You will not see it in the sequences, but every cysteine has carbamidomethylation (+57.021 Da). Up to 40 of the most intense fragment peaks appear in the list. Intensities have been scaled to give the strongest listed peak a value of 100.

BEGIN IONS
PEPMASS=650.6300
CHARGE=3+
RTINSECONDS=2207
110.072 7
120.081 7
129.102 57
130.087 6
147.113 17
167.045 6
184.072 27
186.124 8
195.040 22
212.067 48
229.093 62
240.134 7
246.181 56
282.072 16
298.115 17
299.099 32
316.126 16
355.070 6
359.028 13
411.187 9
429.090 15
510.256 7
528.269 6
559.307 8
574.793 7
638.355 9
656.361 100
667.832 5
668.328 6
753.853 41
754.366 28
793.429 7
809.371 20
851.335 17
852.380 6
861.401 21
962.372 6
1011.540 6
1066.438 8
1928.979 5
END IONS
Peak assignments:
ion	m/z
y1	147.113
y2	246.181
y5	559.307
y6	656.361
y7	793.429
y9	1011.540
y10(2+)	574.793
y12(2+)	667.832
y14(2+)	753.853
y16(2+)	861.401
b2	229.093
b3	316.126
y1-18	129.102
y1-17	130.087
y6-18	638.355
y15-17(2+)	809.371
y16-18(2+)	852.380
b2-17	212.067
b3-18	298.115
b3-17	299.099
int(PPSE)	411.187
int(PPSEV)	510.256
immonium H	110.072
immonium F	120.081
Possible sequences:
* NNSQGDGEHFAHPPSEVK [99%]
Chemical formula: C82H120N26O30
Share of listed intensity explained: 74%
Measured neutral mass: 1948.868 Da
Order not shown by the fragments: G5-D6, G7-E8, F10-A11, P14-E16

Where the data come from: The sample under study is from Homo sapiens. The experiment used HCD for fragmentation.